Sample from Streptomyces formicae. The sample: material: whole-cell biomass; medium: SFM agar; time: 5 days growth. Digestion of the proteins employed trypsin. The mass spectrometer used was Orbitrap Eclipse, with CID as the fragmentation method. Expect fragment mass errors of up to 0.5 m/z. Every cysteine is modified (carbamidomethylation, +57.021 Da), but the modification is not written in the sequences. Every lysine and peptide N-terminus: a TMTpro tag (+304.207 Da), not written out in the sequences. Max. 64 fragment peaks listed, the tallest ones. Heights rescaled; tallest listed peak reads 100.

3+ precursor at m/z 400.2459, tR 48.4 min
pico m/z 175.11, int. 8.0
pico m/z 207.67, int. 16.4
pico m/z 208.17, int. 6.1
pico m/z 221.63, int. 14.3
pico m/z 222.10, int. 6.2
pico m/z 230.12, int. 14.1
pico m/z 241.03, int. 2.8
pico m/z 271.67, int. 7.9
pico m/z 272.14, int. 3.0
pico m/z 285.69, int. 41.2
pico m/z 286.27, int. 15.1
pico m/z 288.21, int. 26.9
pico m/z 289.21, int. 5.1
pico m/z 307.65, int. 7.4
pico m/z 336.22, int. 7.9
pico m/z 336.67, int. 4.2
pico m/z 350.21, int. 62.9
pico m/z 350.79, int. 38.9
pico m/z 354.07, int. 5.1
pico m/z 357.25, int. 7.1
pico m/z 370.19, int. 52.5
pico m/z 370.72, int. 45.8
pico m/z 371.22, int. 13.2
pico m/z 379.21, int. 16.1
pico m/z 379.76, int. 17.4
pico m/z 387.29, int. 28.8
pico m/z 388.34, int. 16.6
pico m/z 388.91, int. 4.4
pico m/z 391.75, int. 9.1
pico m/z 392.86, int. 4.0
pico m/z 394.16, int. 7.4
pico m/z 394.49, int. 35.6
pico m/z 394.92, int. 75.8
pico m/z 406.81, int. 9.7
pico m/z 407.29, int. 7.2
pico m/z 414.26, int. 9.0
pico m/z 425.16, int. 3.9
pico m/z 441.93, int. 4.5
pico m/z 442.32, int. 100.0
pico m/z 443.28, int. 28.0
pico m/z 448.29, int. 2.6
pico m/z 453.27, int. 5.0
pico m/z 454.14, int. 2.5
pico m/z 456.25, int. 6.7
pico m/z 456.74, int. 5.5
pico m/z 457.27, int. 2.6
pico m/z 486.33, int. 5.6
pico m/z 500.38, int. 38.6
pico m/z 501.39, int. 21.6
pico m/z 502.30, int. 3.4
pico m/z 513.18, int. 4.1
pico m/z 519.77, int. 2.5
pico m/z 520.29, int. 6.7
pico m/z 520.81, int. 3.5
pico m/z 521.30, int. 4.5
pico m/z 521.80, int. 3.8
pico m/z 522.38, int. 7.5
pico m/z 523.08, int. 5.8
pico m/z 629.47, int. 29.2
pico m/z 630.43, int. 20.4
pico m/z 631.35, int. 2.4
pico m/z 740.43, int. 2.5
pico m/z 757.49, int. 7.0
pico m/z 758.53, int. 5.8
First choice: HQELVLR, probability 99%
Modified residues: only the fixed ones | Elemental formula: C47[13C]7H92N14[15N]2O14 | Error: +0.4 ppm | Backbone bonds with an ion: 6 of 6
Peak assignments:
pico m/z 175.11, int. 8.0 "y_1"
pico m/z 207.67, int. 16.4 "?"
pico m/z 208.17, int. 6.1 "?"
pico m/z 221.63, int. 14.3 "b_1^2"
pico m/z 222.10, int. 6.2 "?"
pico m/z 230.12, int. 14.1 "?"
pico m/z 241.03, int. 2.8 "?"
pico m/z 271.67, int. 7.9 "?"
pico m/z 272.14, int. 3.0 "?"
pico m/z 285.69, int. 41.2 "b_2^2"
pico m/z 286.27, int. 15.1 "?"
pico m/z 288.21, int. 26.9 "y_2"
pico m/z 289.21, int. 5.1 "?"
pico m/z 307.65, int. 7.4 "?"
pico m/z 336.22, int. 7.9 "?"
pico m/z 336.67, int. 4.2 "?"
pico m/z 350.21, int. 62.9 "b_3^2"
pico m/z 350.79, int. 38.9 "?"
pico m/z 354.07, int. 5.1 "?"
pico m/z 357.25, int. 7.1 "?"
pico m/z 370.19, int. 52.5 "?"
pico m/z 370.72, int. 45.8 "?"
pico m/z 371.22, int. 13.2 "?"
pico m/z 379.21, int. 16.1 "y_6^2"
pico m/z 379.76, int. 17.4 "?"
pico m/z 387.29, int. 28.8 "y_3"
pico m/z 388.34, int. 16.6 "?"
pico m/z 388.91, int. 4.4 "?"
pico m/z 391.75, int. 9.1 "?"
pico m/z 392.86, int. 4.0 "?"
pico m/z 394.16, int. 7.4 "?"
pico m/z 394.49, int. 35.6 "prec-18^3"
pico m/z 394.92, int. 75.8 "?"
pico m/z 406.81, int. 9.7 "b_4^2"
pico m/z 407.29, int. 7.2 "?"
pico m/z 414.26, int. 9.0 "a_1"
pico m/z 425.16, int. 3.9 "?"
pico m/z 441.93, int. 4.5 "?"
pico m/z 442.32, int. 100.0 "b_1"
pico m/z 443.28, int. 28.0 "b_1 M+1"
pico m/z 448.29, int. 2.6 "?"
pico m/z 453.27, int. 5.0 "?"
pico m/z 454.14, int. 2.5 "?"
pico m/z 456.25, int. 6.7 "b_5^2"
pico m/z 456.74, int. 5.5 "?"
pico m/z 457.27, int. 2.6 "?"
pico m/z 486.33, int. 5.6 "?"
pico m/z 500.38, int. 38.6 "y_4"
pico m/z 501.39, int. 21.6 "?"
pico m/z 502.30, int. 3.4 "?"
pico m/z 513.18, int. 4.1 "?"
pico m/z 519.77, int. 2.5 "?"
pico m/z 520.29, int. 6.7 "?"
pico m/z 520.81, int. 3.5 "?"
pico m/z 521.30, int. 4.5 "?"
pico m/z 521.80, int. 3.8 "?"
pico m/z 522.38, int. 7.5 "?"
pico m/z 523.08, int. 5.8 "?"
pico m/z 629.47, int. 29.2 "y_5"
pico m/z 630.43, int. 20.4 "?"
pico m/z 631.35, int. 2.4 "?"
pico m/z 740.43, int. 2.5 "?"
pico m/z 757.49, int. 7.0 "y_6"
pico m/z 758.53, int. 5.8 "?"